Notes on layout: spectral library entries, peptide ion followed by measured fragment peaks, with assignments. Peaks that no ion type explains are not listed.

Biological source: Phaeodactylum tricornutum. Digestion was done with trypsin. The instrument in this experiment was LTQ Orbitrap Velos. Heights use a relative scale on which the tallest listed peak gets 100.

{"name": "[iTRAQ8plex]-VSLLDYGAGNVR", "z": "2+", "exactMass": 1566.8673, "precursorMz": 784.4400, "mz": [136.076,175.119,404.277,491.312,573.311,736.374,851.399,964.485,1164.598], "rel_int": [21,52,45,18,18,100,18,19,61], "ann": ["imm(Y)","y1","b1","b2","y6","y7","y8","y9","y11"]}
ID confidence: 0.99

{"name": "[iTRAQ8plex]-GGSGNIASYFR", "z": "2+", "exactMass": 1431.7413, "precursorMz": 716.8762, "mz": [136.076,158.092,175.119,305.161,305.210,362.232,419.255,677.348,790.433], "rel_int": [58,27,100,39,56,53,23,75,19], "ann": ["imm(Y)","y1-NH3","y1","y2-NH3","whole tag","b1","b2","b5","b6"]}
ID confidence: 0.99

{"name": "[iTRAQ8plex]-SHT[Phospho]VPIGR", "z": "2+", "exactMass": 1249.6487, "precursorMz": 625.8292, "mz": [110.071,112.087,158.092,175.118,232.140,356.204,392.239,425.249,442.276,541.346,576.838,612.335,711.400,761.440], "rel_int": [38,16,16,66,16,38,40,32,100,45,38,34,15,30], "ann": ["imm(H)","imm(R-NH3)","y1-NH3","y1","y2","b4-H3PO4++","b1","y4-NH3","y4","y5","parent-H3PO4++","b3-H3PO4","b4-H3PO4","y7-H3PO4"]}
ID confidence: 0.90
Alternative assignments: [iTRAQ8plex]-S[Phospho]HTVPIGR, probability 0.10